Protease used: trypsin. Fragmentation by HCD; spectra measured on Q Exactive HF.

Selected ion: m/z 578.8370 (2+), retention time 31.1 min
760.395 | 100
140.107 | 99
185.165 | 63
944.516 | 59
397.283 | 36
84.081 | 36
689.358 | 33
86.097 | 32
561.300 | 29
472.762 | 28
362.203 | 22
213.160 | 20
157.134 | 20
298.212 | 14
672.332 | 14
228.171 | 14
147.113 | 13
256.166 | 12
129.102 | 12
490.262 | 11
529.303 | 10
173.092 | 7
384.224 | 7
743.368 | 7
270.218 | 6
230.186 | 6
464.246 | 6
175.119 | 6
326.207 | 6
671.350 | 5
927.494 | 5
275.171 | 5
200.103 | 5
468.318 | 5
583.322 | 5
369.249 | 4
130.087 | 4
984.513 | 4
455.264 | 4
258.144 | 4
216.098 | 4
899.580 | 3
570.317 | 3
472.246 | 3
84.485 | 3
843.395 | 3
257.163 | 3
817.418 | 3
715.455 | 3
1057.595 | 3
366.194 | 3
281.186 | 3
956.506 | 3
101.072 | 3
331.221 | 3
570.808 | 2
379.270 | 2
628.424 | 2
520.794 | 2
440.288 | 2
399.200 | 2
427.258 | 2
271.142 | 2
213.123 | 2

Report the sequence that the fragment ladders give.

Converting the precursor at m/z 578.8370 (2+) to neutral mass gives 1155.659 Da.

y ladder (C-terminus first), start = water + proton (19.018):
y1 147.113: +128.095 = K
y2 275.171: +128.058 = Q
y3 362.203: +87.032 = S
y4 490.262: +128.059 = Q
y5 561.300: +71.038 = A
y6 689.358: +128.058 = Q
y7 760.395: +71.037 = A
y(n) 944.516: +184.121 = maybe A + L/I; order not shown
y(n) 1057.595: +113.079 = L/I
Intact peptide (MH+) less the final y ion: 99.07 = V

Series: b; read from: N-terminus; start: a proton (1.007):
b2 213.160: +212.153 = maybe L/I + V; order not shown
b(n) 397.283: +184.123 = maybe A + L/I; order not shown
b(n) 468.318: +71.035 = A

That gives VL[gap 184.123]AQAQSQK; these steps do not settle the rest. Leu and Ile weigh the same, so both are written L.

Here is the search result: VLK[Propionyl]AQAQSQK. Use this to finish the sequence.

K[Propionyl] weighs 184.121, for the gap of 184.123.
The whole peptide comes to 1155.661 Da, against 1155.659 measured.

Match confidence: good
Ions assigned: 147.113 y1 +K, 275.171 y2 +Q, 362.203 y3 +S, 490.262 y4 +Q, 561.300 y5 +A, 689.358 y6 +Q, 760.395 y7 +A, 944.516 y8 +K[Propionyl], 472.762 y8 2+, 1057.595 y9 +L, 529.303 y9 2+, 213.160 b2 +VL, 397.283 b3 +K[Propionyl], 468.318 b4 +A, 129.102 y1-H2O, 130.087 y1-NH3, 258.144 y2-NH3, 671.350 y6-H2O, 672.332 y6-NH3, 743.368 y7-NH3, 927.494 y8-NH3, 464.246 y8-NH3 2+, 520.794 y9-NH3 2+, 379.270 b3-H2O, 185.165 a2, 200.103 AQ internal, 216.098 QS internal, 228.171 K[Propionyl]A-CO internal, 256.166 K[Propionyl]A internal, 270.218 LK[Propionyl]-CO internal, 271.142 AQA internal, 298.212 LK[Propionyl] internal, 369.249 LK[Propionyl]A internal, 384.224 K[Propionyl]AQ internal, 399.200 AQAQ internal, 455.264 K[Propionyl]AQA internal, 84.081 K-NH3 immonium, 86.097 L/I immonium, 101.072 Q immonium